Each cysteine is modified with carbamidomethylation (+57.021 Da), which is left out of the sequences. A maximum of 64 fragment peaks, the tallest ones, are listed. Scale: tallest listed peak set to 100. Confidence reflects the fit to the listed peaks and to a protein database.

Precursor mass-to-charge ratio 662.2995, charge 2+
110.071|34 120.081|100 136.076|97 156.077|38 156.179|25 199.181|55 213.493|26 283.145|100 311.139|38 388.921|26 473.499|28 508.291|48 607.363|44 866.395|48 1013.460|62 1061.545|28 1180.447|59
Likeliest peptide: [Gln->pyro-Glu]-QQAPGGDPDNSVR (0.60)
Measured neutral mass: 1322.584 Da
Labelled peaks:
a3 283.15
y10 1013.46
b3 311.14

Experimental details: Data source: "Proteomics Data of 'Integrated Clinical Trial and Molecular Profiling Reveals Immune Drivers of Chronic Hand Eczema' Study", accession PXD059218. The sample is from Homo sapiens. Sample details: material: skin. Digest: trypsin. Instrument: Orbitrap Exploris 480; fragmentation: HCD.